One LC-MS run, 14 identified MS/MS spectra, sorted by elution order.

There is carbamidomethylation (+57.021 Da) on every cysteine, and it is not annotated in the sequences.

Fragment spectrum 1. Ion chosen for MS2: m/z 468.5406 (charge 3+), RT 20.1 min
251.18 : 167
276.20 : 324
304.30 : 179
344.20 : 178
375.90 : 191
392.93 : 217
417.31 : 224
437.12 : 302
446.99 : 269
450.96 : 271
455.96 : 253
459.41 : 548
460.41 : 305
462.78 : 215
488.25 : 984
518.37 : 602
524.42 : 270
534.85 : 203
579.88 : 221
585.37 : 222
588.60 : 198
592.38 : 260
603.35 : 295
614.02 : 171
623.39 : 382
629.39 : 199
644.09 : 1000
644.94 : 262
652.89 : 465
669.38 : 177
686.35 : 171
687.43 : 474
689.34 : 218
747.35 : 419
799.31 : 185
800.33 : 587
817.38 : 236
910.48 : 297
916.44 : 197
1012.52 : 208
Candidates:
1) VQEHYGSDPDEK (prob. 99%)
Molecular formula: C59H86N16O24
Neutral mass: 1402.600 Da
Matched peaks: y2 (276.20) | y8++ (455.96) | prec-H2O+++ (462.78) | y4 (488.25) | y9++ (524.42) | y10-H2O++ (579.88) | y5-H2O (585.37) | y5 (603.35) | b11++ (629.39) | y11++ (652.89) | y7 (747.35) | y8 (910.48) | b8 (916.44)

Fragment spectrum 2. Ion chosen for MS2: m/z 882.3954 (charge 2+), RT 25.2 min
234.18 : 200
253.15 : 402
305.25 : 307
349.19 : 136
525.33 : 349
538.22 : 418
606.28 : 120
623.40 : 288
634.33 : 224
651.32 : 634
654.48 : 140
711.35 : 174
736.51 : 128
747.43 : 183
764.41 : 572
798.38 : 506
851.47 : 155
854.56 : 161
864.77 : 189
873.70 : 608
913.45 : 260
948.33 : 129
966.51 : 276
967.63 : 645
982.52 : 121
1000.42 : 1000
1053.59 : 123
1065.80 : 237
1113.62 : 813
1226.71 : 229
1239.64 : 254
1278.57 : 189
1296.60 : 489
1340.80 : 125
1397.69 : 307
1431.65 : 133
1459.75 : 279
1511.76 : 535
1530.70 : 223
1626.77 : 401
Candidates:
1) HDNGNIISDSGEGYASK (prob. 99%)
Molecular formula: C72H110N22O30
Neutral mass: 1762.776 Da
Matched peaks: y2 (234.18) | b2 (253.15) | y3 (305.25) | b3-H2O (349.19) | y5 (525.33) | b5 (538.22) | a6 (623.40) | b6-NH3 (634.33) | b6 (651.32) | y6 (654.48) | y7 (711.35) | a7 (736.51) | b7-NH3 (747.43) | b7 (764.41) | y8 (798.38) | b8 (851.47) | prec-H2O++ (873.70) | y9 (913.45) | b9-H2O (948.33) | b9 (966.51) | y10-H2O (982.52) | y10 (1000.42) | b10 (1053.59) | y11 (1113.62) | y12 (1226.71) | b12 (1239.64) | b13-H2O (1278.57) | b13 (1296.60) | y13 (1340.80) | y14 (1397.69) | a14 (1431.65) | b14 (1459.75) | y15 (1511.76) | b15 (1530.70) | y16 (1626.77)

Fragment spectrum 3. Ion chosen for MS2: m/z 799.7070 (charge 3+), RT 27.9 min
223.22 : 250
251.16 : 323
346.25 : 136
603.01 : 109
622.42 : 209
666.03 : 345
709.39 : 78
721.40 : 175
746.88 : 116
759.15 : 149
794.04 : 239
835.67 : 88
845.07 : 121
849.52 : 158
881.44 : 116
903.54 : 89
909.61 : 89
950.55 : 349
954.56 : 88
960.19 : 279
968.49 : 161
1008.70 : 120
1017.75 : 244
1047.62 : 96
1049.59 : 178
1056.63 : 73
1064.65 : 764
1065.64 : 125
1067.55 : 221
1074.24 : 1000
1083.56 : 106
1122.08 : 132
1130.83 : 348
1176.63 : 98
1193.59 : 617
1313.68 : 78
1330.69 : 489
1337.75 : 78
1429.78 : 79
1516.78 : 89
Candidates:
1) HLLDTEGDSVHENTQVFNEGR (prob. 99%)
Molecular formula: C100H153N31O38
Neutral mass: 2396.099 Da
Matched peaks: a2 (223.22) | b2 (251.16) | b3-H2O (346.25) | b11++ (603.01) | y5 (622.42) | y11++ (666.03) | b6 (709.39) | y6 (721.40) | y13++ (759.15) | prec-H2O+++ (794.04) | y15++ (845.07) | y7 (849.52) | b8 (881.44) | y16++ (909.61) | y8 (950.55) | y17++ (960.19) | b9 (968.49) | y18-H2O++ (1008.70) | y18++ (1017.75) | y9-NH3 (1047.62) | b10-H2O (1049.59) | y9 (1064.65) | y9 M+1 (1065.64) | b10 (1067.55) | y19++ (1074.24) | b19++ (1083.56) | y20++ (1130.83) | y10-NH3 or a11 (1176.63) | y10 (1193.59) | y11-NH3 (1313.68) | y11 (1330.69) | y12 (1429.78) | y13 (1516.78)

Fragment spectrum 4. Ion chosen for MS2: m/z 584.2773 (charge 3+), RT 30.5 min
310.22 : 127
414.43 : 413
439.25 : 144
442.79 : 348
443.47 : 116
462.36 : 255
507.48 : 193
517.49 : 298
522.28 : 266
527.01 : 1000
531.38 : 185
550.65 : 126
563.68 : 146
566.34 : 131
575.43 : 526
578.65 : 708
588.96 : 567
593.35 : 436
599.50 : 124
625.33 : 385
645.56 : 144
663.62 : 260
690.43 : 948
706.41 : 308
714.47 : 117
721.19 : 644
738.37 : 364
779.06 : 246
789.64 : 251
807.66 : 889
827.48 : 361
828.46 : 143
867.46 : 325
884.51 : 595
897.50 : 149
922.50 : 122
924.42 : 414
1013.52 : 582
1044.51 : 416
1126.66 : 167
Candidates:
1) HGDEWLEGHDLSSLR (prob. 99%)
Molecular formula: C75H111N23O26
Neutral mass: 1749.810 Da
Matched peaks: b3 (310.22) | y7++ (414.43) | b4 (439.25) | y8++ (442.79) | y4 (462.36) | y9++ (507.48) | b9-H2O++ (522.28) | b9++ (531.38) | y10++ (563.68) | y5 (575.43) | prec-H2O+++ (578.65) | b10++ (588.96) | b5 (625.33) | b11++ (645.56) | y6 (690.43) | y12++ (721.19) | b6 (738.37) | y13++ (779.06) | y14++ (807.66) | y7 (827.48) | y7 M+1 (828.46) | b7 (867.46) | y8 (884.51) | b8 (924.42) | y9 (1013.52) | y10 (1126.66)

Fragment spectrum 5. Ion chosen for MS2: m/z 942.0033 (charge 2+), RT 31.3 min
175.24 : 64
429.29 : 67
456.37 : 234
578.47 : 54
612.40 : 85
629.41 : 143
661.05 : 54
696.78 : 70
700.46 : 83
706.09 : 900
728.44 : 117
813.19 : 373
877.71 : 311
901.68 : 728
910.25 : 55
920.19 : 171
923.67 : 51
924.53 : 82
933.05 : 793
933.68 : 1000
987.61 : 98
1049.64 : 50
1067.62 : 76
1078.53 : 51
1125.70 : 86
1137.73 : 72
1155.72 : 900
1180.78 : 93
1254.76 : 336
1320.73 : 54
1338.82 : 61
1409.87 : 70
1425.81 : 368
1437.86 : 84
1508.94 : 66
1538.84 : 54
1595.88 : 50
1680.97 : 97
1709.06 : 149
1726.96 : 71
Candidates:
1) EEVDRVPAGNIASVTGLR (prob. 99%)
Molecular formula: C79H135N25O28
Neutral mass: 1881.992 Da
Matched peaks: y1 (175.24) | y4-NH3 (429.29) | y12++ (578.47) | b5-NH3 (612.40) | b5 (629.41) | b13-H2O++ (661.05) | a6 (700.46) | y14++ (706.09) | b6 (728.44) | y16++ (813.19) | y17++ (877.71) | prec-H2O++ (933.05) | y10 (987.61) | b10-H2O (1049.64) | b10 (1067.62) | y12-H2O (1137.73) | y12 (1155.72) | b11 (1180.78) | y13 (1254.76) | b13-H2O (1320.73) | b13 (1338.82) | a14 (1409.87) | b14 (1437.86) | y15-NH3 (1508.94) | b15 (1538.84) | b16 (1595.88) | a17 (1680.97) | b17 (1709.06)

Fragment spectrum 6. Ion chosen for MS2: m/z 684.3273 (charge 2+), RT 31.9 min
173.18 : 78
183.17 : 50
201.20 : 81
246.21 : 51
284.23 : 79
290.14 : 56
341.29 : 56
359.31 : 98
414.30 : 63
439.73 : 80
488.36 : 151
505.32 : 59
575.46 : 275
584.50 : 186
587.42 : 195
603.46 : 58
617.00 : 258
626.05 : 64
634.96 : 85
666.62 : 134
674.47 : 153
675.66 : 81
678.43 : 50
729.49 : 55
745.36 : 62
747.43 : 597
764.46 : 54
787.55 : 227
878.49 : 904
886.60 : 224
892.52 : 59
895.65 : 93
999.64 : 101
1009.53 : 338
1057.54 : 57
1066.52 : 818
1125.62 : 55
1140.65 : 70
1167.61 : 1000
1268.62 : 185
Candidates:
1) VTTGMMCVELAR (prob. 99%)
Molecular formula: C55H98N16O18S3
Neutral mass: 1366.640 Da
Matched peaks: a2 (173.18) | b2-H2O (183.17) | b2 (201.20) | y2 (246.21) | b3-H2O (284.23) | y3 or b4 (359.31) | y7++ (439.73) | y4 (488.36) | y8++ (505.32) | y10-H2O++ (575.46) | y10++ (584.50) | y5 (587.42) | b6-H2O (603.46) | y11-H2O++ (626.05) | y11++ (634.96) | y6-H2O (729.49) | y6 (747.43) | y7 (878.49) | y8 (1009.53) | y9 (1066.52) | y10 (1167.61) | y11 (1268.62)

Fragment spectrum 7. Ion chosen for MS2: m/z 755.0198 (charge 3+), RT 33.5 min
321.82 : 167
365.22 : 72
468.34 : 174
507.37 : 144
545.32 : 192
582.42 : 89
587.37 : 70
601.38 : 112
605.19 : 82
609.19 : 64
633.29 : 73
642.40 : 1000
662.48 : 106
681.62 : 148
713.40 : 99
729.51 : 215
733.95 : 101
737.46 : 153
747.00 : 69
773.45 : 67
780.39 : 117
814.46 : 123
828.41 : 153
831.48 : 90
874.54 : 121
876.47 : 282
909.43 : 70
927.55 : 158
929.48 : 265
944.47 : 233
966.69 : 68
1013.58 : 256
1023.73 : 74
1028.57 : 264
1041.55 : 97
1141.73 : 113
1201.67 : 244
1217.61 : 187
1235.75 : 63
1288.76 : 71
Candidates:
1) YPLVDGQGNFGSVDGDPPAAMR (prob. 90%)
Molecular formula: C98H147N27O33S
Neutral mass: 2262.038 Da
Matched peaks: y6++ (321.82) | y5 (545.32) | b12-H2O++ (609.19) | y6 (642.40) | b7 (773.45) | y8 (814.46) | b9-NH3 (927.55) | y9 (929.48) | b9 (944.47) | y10 (1028.57) | y21-H2O++ (1041.55) | b12-H2O (1217.61) | b12 (1235.75)

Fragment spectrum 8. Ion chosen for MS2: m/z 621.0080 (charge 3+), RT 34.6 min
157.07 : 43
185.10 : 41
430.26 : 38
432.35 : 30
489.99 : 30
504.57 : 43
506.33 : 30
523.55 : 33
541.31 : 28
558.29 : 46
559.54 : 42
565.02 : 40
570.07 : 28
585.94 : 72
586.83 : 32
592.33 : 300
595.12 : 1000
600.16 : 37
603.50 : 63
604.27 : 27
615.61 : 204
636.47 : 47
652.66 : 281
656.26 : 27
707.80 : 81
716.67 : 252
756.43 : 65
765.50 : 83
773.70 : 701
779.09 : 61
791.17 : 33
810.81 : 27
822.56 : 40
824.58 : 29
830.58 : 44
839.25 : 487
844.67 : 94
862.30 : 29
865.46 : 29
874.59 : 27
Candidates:
1) SPMNQDPLVLIPRPQR (prob. 90%)
Molecular formula: C81H137N25O23S
Neutral mass: 1860.002 Da
Matched peaks: b2 (185.10) | b4 (430.26) | y8++ (489.99) | b5-NH3 (541.31) | b5 (558.29) | y15+++ (592.33) | y10++ (595.12) | y5-NH3 (636.47) | y11++ (652.66) | b6-NH3 (656.26) | y12-H2O++ or y12-NH3++ (707.80) | y12++ (716.67) | y13++ (773.70) | y14++ (839.25) | b8-H2O (865.46)

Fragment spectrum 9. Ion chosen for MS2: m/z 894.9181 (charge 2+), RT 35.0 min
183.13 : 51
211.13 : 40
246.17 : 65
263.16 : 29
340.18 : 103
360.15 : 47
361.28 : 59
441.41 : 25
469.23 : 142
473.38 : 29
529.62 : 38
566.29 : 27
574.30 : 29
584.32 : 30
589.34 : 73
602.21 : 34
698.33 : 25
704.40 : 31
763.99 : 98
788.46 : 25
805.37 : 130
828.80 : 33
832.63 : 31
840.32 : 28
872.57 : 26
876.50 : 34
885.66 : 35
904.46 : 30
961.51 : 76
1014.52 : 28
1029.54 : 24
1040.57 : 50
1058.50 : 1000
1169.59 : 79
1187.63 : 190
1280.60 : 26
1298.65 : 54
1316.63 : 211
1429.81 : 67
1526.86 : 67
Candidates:
1) DFPLEEPGVTDIDDAR (prob. 99%)
Molecular formula: C77H117N19O30
Neutral mass: 1787.822 Da
Matched peaks: y2 (246.17) | b2 (263.16) | b3 (360.15) | y3 (361.28) | b4 (473.38) | a5 (574.30) | b5-H2O (584.32) | y5 (589.34) | b5 (602.21) | y6 (704.40) | y14++ (763.99) | y7-NH3 (788.46) | y7 (805.37) | y8 (904.46) | y9 (961.51) | y10-H2O (1040.57) | y10 (1058.50) | y11-H2O (1169.59) | y11 (1187.63) | y12-H2O (1298.65) | y12 (1316.63) | y13 (1429.81) | y14 (1526.86)

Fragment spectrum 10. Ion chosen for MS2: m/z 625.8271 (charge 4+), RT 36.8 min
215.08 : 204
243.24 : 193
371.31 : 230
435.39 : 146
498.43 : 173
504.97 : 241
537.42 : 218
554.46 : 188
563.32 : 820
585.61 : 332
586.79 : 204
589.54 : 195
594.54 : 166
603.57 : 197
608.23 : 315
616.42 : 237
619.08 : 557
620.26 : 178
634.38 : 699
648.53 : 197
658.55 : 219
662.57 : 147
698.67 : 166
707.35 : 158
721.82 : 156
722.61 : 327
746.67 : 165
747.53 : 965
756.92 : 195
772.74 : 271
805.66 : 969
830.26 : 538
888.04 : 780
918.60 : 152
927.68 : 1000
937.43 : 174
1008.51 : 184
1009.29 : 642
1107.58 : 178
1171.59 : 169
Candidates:
1) IEQLYPFPHDDLDAVLAPYRK (prob. 99%)
Molecular formula: C117H174N28O33
Neutral mass: 2499.279 Da
Matched peaks: a2 (215.08) | b2 (243.24) | b3 (371.31) | y14+++ (537.42) | y4 (563.32) | y5-H2O (616.42) | y16+++ (619.08) | y5 (634.38) | y6 (747.53) | y13++ (756.92) | y14++ (805.66) | y16-H2O++ (918.60) | y16++ (927.68) | y17++ (1009.29) | b9-H2O (1107.58)

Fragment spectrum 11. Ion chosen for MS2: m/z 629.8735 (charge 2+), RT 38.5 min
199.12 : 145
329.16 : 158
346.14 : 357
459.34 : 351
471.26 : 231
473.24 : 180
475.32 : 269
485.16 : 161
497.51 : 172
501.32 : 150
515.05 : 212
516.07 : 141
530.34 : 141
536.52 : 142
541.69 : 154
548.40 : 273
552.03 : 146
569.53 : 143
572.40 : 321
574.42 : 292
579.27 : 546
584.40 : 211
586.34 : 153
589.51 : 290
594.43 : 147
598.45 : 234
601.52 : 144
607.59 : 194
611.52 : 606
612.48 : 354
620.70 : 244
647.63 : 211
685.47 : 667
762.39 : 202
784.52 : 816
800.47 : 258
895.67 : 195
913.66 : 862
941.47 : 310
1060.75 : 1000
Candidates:
1) TPFEVILLQAK (prob. 99%)
Molecular formula: C60H99N13O16
Neutral mass: 1257.732 Da
Matched peaks: b2 (199.12) | y3-NH3 or b3-NH3 (329.16) | y3 or b3 (346.14) | y4 (459.34) | b4 (475.32) | y5 (572.40) | b5 (574.42) | y10++ (579.27) | prec-H2O++ (620.70) | y6 (685.47) | y7 (784.52) | b7 (800.47) | b8-H2O or y8-H2O (895.67) | y8 (913.66) | y9 (1060.75)

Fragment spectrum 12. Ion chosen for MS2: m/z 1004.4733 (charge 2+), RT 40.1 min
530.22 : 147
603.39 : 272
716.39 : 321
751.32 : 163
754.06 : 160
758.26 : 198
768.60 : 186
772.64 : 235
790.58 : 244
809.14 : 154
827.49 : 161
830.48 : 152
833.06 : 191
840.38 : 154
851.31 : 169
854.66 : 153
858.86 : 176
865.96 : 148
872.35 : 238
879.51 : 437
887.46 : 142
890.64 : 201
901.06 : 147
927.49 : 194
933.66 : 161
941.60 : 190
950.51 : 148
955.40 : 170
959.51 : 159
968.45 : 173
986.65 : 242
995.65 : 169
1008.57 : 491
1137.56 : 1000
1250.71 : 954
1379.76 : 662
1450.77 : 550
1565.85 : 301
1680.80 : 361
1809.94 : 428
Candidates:
1) VVEDDAELEEYIEEAVR (prob. 99%)
Molecular formula: C86H134N20O35
Neutral mass: 2006.932 Da
Matched peaks: a5 (530.22) | y5 (603.39) | y6 (716.39) | b7 (758.26) | y7 (879.51) | prec-H2O++ (995.65) | y8 (1008.57) | y9 (1137.56) | y10 (1250.71) | y11 (1379.76) | y12 (1450.77) | y13 (1565.85) | y14 (1680.80) | y15 (1809.94)

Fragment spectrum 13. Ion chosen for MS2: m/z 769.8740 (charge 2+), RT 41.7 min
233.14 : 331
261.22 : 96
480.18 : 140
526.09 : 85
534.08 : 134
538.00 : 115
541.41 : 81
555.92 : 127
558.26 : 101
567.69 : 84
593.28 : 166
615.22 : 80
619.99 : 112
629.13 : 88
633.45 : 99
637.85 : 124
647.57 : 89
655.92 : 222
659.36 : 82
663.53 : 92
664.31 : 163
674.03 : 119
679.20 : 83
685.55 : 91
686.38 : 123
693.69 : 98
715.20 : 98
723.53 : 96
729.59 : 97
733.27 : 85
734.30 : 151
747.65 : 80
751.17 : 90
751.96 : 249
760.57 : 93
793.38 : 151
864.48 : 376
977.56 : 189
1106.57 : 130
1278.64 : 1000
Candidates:
1) FIGDEIAEAIMDSK (prob. 99%)
Molecular formula: C67H107N15O24S
Neutral mass: 1537.733 Da
Matched peaks: a2 (233.14) | b2 (261.22) | y4 (480.18) | y5 (593.28) | y6 (664.31) | y7 (793.38) | y8 (864.48) | y9 (977.56) | y10 (1106.57) | y12 (1278.64)

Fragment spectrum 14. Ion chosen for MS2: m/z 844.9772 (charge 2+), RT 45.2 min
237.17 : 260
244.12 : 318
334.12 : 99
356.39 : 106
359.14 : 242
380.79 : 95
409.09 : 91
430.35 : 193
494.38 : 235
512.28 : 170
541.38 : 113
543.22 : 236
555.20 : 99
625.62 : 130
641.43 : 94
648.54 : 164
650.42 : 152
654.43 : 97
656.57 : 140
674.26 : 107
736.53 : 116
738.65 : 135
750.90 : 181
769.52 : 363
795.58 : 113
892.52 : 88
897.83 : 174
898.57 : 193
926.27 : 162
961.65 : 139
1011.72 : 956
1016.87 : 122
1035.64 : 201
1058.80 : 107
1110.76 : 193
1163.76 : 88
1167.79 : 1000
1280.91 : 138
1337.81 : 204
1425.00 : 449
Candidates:
1) YTSGLGVLELLLADPK (prob. 99%)
Molecular formula: C78H129N17O24
Neutral mass: 1687.940 Da
Matched peaks: a2 (237.17) | y2 (244.12) | b3-H2O (334.12) | y3 (359.14) | y4 (430.35) | a5 (494.38) | a7 (650.42) | y6 (656.57) | y7 (769.52) | a9 (892.52) | y8 (898.57) | y9 (1011.72) | y10 (1110.76) | y11 (1167.79) | y12 (1280.91) | y13 (1337.81) | y14 (1425.00)

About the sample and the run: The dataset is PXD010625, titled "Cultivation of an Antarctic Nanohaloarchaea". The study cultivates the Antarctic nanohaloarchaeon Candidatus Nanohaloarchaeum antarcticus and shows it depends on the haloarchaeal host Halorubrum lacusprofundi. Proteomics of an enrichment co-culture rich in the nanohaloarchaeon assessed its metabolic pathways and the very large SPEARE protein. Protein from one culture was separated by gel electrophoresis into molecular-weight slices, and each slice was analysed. Sample conditions: run type: fraction series; organism: Candidatus Nanohaloarchaeum antarcticus with Halorubrum lacusprofundi (enrichment co-culture); material: cells (whole cell protein extract); extract: SDS-PAGE gel slice, in-gel trypsin digest; fraction: gel slice 95-175 kDa. The digestion used trypsin. The instrument used was Orbitrap Fusion Lumos. Fragment masses are of low resolution, good to about 0.5 m/z.